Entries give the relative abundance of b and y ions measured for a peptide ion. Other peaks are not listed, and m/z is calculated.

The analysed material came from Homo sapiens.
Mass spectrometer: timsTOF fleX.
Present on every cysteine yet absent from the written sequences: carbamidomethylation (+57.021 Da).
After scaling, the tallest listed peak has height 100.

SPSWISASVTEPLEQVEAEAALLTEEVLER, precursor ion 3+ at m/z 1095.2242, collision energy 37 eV
875.447 = 14 y7,
915.457 = 100 b9,
964.994 = 87 y17 2+,
988.531 = 98 y8,
1016.505 = 44 b10,
1101.615 = 11 y9,
1145.547 = 16 b11,
1172.652 = 66 y10,
1243.689 = 98 y11

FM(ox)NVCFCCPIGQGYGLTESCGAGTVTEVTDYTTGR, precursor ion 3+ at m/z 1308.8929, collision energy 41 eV
815.321 = 79 b6,
887.899 = 58 y17 2+,
952.421 = 58 y18 2+,
1142.532 = 100 y10,
1241.601 = 71 y11

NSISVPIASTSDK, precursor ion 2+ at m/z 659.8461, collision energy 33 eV
917.494 = 12 y9,
970.520 = 10 b10,
1004.526 = 100 y10,
1057.552 = 7 b11,
1117.610 = 9 y11

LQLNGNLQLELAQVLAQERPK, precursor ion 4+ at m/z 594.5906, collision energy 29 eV
841.489 = 61 y7,
868.507 = 67 y15 2+,
881.484 = 15 b8,
925.528 = 61 y16 2+,
940.557 = 64 y8,
954.039 = 88 y17 2+,
1068.616 = 100 y9

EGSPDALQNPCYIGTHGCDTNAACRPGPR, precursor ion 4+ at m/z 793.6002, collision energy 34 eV
716.314 = 59 y13 2+,
899.397 = 61 b17 2+,
912.406 = 100 b9,
920.420 = 98 y17 2+,
1036.925 = 52 b19 2+,
1130.494 = 100 y20 2+